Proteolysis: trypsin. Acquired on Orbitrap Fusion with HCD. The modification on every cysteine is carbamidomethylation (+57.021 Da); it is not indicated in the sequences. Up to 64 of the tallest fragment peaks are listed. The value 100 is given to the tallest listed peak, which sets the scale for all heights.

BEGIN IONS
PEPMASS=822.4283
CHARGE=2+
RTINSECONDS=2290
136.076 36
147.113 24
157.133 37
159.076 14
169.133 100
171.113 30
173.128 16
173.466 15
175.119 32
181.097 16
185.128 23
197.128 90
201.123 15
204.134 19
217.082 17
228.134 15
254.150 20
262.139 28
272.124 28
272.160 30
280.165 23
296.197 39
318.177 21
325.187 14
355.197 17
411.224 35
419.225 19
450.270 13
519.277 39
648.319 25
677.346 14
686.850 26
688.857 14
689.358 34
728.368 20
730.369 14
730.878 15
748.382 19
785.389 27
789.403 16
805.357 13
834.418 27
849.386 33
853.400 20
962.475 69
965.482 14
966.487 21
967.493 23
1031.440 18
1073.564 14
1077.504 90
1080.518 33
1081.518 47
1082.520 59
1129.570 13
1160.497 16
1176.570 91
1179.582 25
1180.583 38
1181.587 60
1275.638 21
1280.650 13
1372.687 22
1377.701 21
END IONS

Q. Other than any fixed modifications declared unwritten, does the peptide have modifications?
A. No modification to report.

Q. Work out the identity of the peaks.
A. 147.113 (y1), 171.113 (b2), 254.150 (b3-H2O), 262.139 (y2), 272.124 (VDG internal), 272.160 (b3), 296.197 (PVV internal), 355.197 (GTPV internal), 411.224 (PVVD internal), 450.270 (b5-H2O), 519.277 (y5), 648.319 (y6), 686.850 (y14^2), 728.368 (y15-H2O^2), 834.418 (y8), 962.475 (y10), 1077.504 (y11), 1176.570 (y12), 1275.638 (y13), 1372.687 (y14)

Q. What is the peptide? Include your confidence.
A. IGTPVVDGASVEGTVDK, near certain

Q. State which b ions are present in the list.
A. b2 and b3.

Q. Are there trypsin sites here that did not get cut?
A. It has none.

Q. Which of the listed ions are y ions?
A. y1, y2, y5, y6, y8, y10, y11, y12, y13 and y14.